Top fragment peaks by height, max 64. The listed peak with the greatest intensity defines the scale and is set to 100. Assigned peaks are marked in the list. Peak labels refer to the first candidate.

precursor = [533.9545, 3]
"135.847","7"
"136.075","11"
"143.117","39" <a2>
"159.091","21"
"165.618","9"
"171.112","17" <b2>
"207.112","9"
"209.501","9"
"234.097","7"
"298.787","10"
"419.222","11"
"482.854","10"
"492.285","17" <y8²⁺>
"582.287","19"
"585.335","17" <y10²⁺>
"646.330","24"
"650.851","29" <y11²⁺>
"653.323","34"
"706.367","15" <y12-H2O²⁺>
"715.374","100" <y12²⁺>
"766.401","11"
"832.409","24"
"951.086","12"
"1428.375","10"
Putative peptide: AVEMSVEEARPLLR (confidence 0.90)
Modifications: none; Chemical formula: C68H118N20O22S; Theoretical neutral mass: 1598.8450 Da; Error: -2.1 ppm; Share of listed intensity explained: 50%; Backbone bonds with an ion: 4 of 13

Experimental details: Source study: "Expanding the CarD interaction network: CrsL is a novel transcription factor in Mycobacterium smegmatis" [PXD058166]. The material is from Mycolicibacterium smegmatis. Anti-FLAG M2 resin immunoprecipitation from lysates, elution with 3x FLAG peptide, tryptic digestion; nanoLC on Acclaim PepMap100 50 cm column coupled to Orbitrap Fusion Lumos, label-free. Experimental condition: material: cells; genotype: ApeB-FLAG; treatment: anhydrotetracycline induction; dose: 10 ng/mL anhydrotetracycline; time: exponential phase (6 h); medium: Middlebrook 7H9 with 0.2% glycerol and 0.05% Tween 80; extract: anti-FLAG immunoprecipitation eluate. The proteins had been digested by trypsin. The fragmentation method was HCD, and the measurements were made on Orbitrap Fusion Lumos.